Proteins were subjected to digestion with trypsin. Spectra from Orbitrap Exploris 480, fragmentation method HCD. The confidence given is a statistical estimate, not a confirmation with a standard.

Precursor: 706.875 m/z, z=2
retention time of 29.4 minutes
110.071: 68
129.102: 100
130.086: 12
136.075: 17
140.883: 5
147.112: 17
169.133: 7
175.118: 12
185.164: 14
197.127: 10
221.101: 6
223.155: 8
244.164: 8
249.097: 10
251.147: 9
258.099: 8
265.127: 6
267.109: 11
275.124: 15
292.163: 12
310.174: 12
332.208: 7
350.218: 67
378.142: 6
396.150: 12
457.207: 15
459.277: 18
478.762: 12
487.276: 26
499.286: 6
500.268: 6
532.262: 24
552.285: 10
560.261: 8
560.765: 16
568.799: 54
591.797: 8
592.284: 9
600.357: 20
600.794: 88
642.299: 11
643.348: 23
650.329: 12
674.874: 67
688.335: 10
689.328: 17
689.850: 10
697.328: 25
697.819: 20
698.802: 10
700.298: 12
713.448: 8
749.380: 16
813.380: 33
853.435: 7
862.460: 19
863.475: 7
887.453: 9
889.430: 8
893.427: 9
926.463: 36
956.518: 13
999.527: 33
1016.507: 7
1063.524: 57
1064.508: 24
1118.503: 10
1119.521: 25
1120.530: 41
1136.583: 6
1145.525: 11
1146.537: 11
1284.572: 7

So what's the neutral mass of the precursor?
1411.735 Da; that is (m/z − 1.00728) times 2.

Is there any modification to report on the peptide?
Yes, as follows: oxidation on M9.

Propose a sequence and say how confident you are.
LVHHILQDM(ox)YK (very strong, 99%)

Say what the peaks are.
110.07	imm. H
129.10	y1-H2O
130.09	y1-NH3
136.08	imm. Y
147.11	y1
185.16	a2
223.16	HI-CO internal
251.15	HI internal
275.12	HH internal
292.16	y2-H2O
310.17	y2
332.21	b3-H2O
350.22	b3
457.21	y3
478.76	b8^2
487.28	b4
500.27	y8-CH4SO^2
532.26	y8^2
552.29	b9^2
568.80	y9-CH4SO^2
592.28	y9-NH3^2
600.36	b5
600.79	y9^2
650.33	y10^2
674.87	parent-CH4SO^2
700.30	y5
713.45	b6
749.38	y6-CH4SO
813.38	y6
862.46	y7-CH4SO
926.46	y7
956.52	b8
999.53	y8-CH4SO
1063.52	y8
1136.58	y9-CH4SO

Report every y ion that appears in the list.
y1, y2, y3, y5, y6, y7, y8, y9 and y10.

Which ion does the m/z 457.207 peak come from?
m/z 457.207 = y3; the last 3 residues (MYK), charge 1+.